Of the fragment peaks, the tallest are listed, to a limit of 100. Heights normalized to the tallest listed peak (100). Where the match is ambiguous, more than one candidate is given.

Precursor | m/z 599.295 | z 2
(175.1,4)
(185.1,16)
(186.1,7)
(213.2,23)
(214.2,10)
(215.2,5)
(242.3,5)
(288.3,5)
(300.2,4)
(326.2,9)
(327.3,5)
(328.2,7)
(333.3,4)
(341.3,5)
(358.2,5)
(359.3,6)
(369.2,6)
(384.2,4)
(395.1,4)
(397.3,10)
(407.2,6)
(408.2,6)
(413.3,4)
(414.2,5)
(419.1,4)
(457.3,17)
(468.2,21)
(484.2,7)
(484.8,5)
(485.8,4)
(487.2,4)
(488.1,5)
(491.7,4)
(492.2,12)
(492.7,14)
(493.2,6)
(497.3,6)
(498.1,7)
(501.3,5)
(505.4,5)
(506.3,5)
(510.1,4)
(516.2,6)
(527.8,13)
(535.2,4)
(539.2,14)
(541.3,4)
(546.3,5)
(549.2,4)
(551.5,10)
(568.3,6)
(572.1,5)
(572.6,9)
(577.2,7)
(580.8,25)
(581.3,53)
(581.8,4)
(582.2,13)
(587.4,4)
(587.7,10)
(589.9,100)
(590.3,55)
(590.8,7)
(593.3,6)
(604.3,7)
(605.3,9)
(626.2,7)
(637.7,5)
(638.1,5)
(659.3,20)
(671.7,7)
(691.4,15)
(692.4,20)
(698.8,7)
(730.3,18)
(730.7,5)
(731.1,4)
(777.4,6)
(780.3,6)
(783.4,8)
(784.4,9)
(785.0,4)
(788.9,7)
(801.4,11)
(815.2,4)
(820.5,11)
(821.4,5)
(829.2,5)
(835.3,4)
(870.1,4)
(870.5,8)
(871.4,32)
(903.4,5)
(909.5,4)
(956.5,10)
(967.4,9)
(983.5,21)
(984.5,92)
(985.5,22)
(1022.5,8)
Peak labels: y1 +R = 175.1, y4 +PAN = 457.3, y6 +SD = 659.3, y7 +A = 730.3, y8 +A = 801.4, y10 +AL = 985.5, b2 +(-17.03)-QT = 213.2, b4 +AL = 397.3, b5 +A = 468.2, b6 +A = 539.2, b7 +S = 626.2, b10 +DPA = 909.5, y8-NH3 = 784.4, b9-H2O = 820.5, a2 = 185.1, a4 = 369.2, precursor-H2O^2 = 589.9
Match: (-17.03)-QTALAASDPANR
Conf.: 99%
PTMs: cyclisation to pyroglutamate on the N-terminus
Calculated monoisotopic mass: 1196.5786 Da
Source protein: J domain-containing protein (AB1Y20_012132, A0AB34IPQ1)
Protein's organism: Prymnesium parvum
Neutral mass: 1196.575 Da
Order taken from the database: Q1-T2, A3-L4, P9-A10

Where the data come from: Sample from Prymnesium parvum. The sample: strain: 12B1; material: lyophilized cell pellet; extract: tryptic peptides (urea/SDS lysate). Protease for the digest: trypsin. Fragmentation by CID; spectra measured on Orbitrap Fusion. Fragment masses are of low resolution, good to about 0.5 m/z.